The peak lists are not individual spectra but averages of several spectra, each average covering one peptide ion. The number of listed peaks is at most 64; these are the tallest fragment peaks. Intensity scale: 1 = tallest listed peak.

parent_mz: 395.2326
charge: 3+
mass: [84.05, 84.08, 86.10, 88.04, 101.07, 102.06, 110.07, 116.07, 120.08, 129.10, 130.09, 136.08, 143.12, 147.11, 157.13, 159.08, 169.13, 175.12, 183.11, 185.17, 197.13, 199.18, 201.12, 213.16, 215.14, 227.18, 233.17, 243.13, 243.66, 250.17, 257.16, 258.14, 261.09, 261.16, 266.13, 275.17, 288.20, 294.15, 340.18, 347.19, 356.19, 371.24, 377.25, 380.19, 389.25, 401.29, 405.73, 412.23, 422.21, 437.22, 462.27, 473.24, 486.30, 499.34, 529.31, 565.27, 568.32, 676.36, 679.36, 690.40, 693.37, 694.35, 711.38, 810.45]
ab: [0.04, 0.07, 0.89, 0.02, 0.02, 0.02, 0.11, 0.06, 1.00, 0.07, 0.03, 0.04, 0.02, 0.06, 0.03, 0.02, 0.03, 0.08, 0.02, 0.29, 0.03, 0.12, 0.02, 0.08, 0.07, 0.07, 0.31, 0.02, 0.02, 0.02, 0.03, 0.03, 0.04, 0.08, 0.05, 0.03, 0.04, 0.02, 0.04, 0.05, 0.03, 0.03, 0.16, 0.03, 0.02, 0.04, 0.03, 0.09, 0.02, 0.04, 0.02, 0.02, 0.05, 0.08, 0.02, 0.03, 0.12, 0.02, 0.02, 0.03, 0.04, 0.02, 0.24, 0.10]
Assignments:
  147.11 y(1) +K
  275.17 y(2) +Q
  412.23 y(3) +H
  568.32 y(5) +GV
  711.38 y(6) +E(+14.02)
  356.19 y(6) 2+
  810.45 y(7) +V
  405.73 y(7) 2+
  462.27 y(8) 2+ +L
  261.16 b(2) +FL
  129.10 y(1)-H2O
  130.09 y(1)-NH3
  257.16 y(2)-H2O
  258.14 y(2)-NH3
  693.37 y(6)-H2O
  694.35 y(6)-NH3
  347.19 y(6)-H2O 2+
  233.17 a(2)
  185.17 int(LV-CO)
  199.18 int(LL-CO)
  213.16 int(LV)
  215.14 int(VE(+14.02)-CO)
  227.18 int(LL)
  243.13 int(VE(+14.02))
  266.13 int(HQ)
  294.15 int(GVH)
  422.21 int(GVHQ)
  437.22 int(E(+14.02)GVH)
  84.05 Imm-Q-NH3
  84.08 Imm-K-NH3
  86.10 Imm-L/I
  101.07 Imm-Q
  110.07 Imm-H
  120.08 Imm-F
Candidate sequences:
#1 FLLVE(+14.02)GVHQK | 99%
Formula: C56H90N14O14
Calculated mass: 1182.6761 Da
Bond coverage: 7 of 9
Organism: Escherichia coli

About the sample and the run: The sample was obtained from Escherichia coli. Spectra were acquired by HCD fragmentation.